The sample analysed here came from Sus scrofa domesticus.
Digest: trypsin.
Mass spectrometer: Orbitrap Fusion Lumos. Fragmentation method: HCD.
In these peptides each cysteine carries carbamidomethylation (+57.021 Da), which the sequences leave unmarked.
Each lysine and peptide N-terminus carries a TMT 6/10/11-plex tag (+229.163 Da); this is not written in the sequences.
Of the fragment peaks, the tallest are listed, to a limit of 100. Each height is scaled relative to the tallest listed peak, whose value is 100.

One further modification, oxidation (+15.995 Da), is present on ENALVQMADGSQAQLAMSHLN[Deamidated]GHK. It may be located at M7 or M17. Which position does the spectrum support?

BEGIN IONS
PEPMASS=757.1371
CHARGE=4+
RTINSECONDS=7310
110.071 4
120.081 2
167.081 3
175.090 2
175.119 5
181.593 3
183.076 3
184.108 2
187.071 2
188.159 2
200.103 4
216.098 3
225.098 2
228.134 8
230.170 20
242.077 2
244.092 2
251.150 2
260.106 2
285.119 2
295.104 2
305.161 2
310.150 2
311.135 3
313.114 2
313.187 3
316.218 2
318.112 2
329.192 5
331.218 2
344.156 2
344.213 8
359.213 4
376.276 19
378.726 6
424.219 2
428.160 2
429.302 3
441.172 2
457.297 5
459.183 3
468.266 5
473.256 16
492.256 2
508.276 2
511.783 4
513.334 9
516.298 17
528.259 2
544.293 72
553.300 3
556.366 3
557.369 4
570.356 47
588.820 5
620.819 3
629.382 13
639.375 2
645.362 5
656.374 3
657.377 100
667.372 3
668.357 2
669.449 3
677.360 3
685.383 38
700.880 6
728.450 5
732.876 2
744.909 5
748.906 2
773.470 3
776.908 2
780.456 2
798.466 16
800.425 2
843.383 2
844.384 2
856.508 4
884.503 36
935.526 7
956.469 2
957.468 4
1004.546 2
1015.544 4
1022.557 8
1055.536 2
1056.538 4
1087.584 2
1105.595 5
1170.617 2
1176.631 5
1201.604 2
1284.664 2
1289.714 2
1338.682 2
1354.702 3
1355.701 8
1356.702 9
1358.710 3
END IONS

Modified at M17: ENALVQMADGSQAQLAM[Oxidation]SHLN[Deamidated]GHK. The modification must be on M17, not on M7, to fit y9 2+ at 620.819, y10 2+ at 677.360 and b7 at 1015.544.

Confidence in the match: near certain, 99%
Identified fragments:
657.38: b4
544.29: b3
570.36: y3
685.38: y4
884.50: b6
230.17: tag ion
376.28: y1
516.30: a3
473.26: b2
798.47: y5
629.38: a4
513.33: y2
228.13: internal VQ
1022.56: y7
935.53: y6
1105.60: y8-CH4SO
1176.63: y9-CH4SO
588.82: y9-CH4SO 2+
468.27: y6 2+
744.91: y12-CH4SO 2+
645.36: y10-CH4SO 2+
856.51: a6
200.10: internal QA
511.78: y7 2+
359.21: b1
110.07: Imm-H
1015.54: b7
667.37: y4-H2O
620.82: y9 2+
313.19: internal AQL
216.10: internal SQ
677.36: y10 2+
225.10: internal SH
668.36: y4-NH3
344.16: internal GSQA
260.11: internal QM
1289.71: y10-CH4SO
776.91: y12 2+
331.22: a1
1004.55: y7-H2O
187.07: internal AD
251.15: internal HL
1201.60: b9
732.88: y11-NH3 2+
318.11: internal MAD
244.09: internal ADG